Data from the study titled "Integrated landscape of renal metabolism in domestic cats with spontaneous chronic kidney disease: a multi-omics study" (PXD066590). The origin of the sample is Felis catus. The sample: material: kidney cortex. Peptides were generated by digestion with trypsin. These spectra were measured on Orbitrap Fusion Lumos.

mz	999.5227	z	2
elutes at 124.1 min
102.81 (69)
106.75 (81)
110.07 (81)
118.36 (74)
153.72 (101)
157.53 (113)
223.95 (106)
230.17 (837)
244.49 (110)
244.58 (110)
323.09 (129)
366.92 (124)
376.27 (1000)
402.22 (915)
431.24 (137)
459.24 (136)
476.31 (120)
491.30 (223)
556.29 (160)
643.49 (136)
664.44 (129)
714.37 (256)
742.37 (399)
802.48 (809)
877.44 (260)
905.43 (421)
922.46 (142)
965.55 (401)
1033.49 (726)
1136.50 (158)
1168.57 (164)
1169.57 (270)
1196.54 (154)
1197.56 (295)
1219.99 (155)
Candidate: [+229.1629]-GDGPWYQYPTIDK[+229.1629]
Estimated confidence: 99%
Modified residues: a TMT 6/10/11-plex tag on the N-terminus and a TMT 6/10/11-plex tag on K13 | Formula: C88[13C]8H138N18[15N]2O26 | Calculated monoisotopic mass: 1997.0300 Da | Backbone bonds with an ion: 9 of 12 | Precursor neutral mass: 1997.031 Da
Assigned peaks: 376.27 y1 | 402.22 b2 | 230.17 intact tag | 802.48 y5 | 1033.49 b7 | 905.43 b6 | 965.55 y6 | 742.37 b5 | 877.44 a6 | 714.37 a5 | 491.30 y2 | 556.29 b4 | 431.24 a3 | 459.24 b3